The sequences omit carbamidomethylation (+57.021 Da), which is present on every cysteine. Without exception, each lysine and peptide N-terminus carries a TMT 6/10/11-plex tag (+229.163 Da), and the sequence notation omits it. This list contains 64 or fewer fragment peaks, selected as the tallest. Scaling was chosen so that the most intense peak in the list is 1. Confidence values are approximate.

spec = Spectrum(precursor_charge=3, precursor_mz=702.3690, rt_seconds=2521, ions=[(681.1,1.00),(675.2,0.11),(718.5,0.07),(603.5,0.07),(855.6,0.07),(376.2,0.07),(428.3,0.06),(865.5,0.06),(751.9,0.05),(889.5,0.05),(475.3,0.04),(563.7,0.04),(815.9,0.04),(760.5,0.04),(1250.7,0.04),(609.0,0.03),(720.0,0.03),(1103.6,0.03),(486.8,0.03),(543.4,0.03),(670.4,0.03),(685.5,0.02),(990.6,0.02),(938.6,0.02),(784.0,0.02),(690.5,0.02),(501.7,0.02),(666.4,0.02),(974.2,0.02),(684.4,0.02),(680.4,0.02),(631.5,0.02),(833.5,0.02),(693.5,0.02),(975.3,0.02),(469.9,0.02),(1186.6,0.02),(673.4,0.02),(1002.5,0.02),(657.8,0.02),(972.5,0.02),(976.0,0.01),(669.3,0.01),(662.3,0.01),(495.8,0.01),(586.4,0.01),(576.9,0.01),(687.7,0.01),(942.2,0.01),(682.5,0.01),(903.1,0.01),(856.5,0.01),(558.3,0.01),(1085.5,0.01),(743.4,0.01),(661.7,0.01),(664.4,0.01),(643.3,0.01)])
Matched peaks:
376.2,y(1)
603.5,y(3)
718.5,y(4)
855.6,y(5)
428.3,y(5)++
609.0,y(8)++
760.5,b(6)
889.5,b(7)
990.6,b(8)
1103.6,b(9)
1250.7,b(10)
751.9,b(12)++
815.9,b(13)++
865.5,b(14)++
685.5,b(11)-H2O++
856.5,y(5) 13C
Top candidate: ATTGAEETLM(+15.99)HDQVK
Est. probability: 99%
Modified residues: oxidation on M10; Formula: C83[13C]8H151N21[15N]2O31S; Calculated mass: 2104.0876 Da; Mass error: -1.2 ppm; Explained intensity: 28%; Protein's organism: Homo sapiens; Observed mass: 2104.085 Da; Order not shown by the fragments: A1-E6

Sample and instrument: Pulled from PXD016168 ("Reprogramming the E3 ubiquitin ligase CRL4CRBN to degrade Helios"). The sample under study is from Homo sapiens. The sample: run type: fraction series; strain: Jurkat; material: cells; health: T-cell acute lymphoblastic leukemia cell line; time: 4 hours; tmt channels: vehicle (DMSO) x3, ALV1 1 µM, ALV2 1 µM; fraction: 24. Proteins were cut into peptides with trypsin. MS/MS on Orbitrap Fusion Lumos, fragmentation by CID. Fragments were measured at unit resolution, so match them within 0.5 m/z.